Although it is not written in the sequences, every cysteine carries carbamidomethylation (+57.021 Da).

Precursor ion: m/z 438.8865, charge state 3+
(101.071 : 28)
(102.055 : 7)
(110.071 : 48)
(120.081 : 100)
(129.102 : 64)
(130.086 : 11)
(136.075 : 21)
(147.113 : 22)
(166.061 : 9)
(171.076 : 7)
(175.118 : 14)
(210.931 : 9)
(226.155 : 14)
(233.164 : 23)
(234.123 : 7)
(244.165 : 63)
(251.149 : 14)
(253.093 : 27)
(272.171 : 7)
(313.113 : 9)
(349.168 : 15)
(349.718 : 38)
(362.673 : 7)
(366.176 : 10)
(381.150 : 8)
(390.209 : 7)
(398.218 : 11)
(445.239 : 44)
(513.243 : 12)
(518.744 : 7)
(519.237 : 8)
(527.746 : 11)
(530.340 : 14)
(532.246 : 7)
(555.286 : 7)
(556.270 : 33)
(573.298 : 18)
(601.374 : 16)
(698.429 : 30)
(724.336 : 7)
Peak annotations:
- immonium F, 120.08
- y1-18, 129.10
- y2, 244.17
- immonium H, 110.07
- y4, 445.24
- y5-17, 556.27
- immonium Q, 101.07
- HD internal, 253.09
- a2, 233.16
- y1, 147.11
- y5, 573.30
- y2-18, 226.16
- IH internal, 251.15
- b4, 513.24
- y1-17, 130.09
- b3, 398.22
- y9^2, 527.75
- IHD internal, 366.18
- HDQ internal, 381.15
- y9-17^2, 519.24
- b6-18^2, 362.67
- y5-18, 555.29
- y9-18^2, 518.74
- b6-18, 724.34
Candidate: FIHDQTQSNPK
Probability: 99%
Alternatives: none close
Modified residues: none
Formula: C57H87N17O19
Error: +1.0 ppm
Backbone bonds with an ion: 7 of 10
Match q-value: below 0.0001
From protein: Citrate transport protein (LOC116303326, A0A6P8IQL3)
Position in protein: 166-176
Order taken from the database: F1-I2, Q5-T6, S8-N9

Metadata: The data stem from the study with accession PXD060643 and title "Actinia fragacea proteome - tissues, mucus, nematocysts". Organism of origin: Actinia fragacea. The sample: material: nematocysts; extract: SDT buffer protein extract, trypsin digest. The proteins were cleaved with trypsin. Instrument = Q Exactive HF.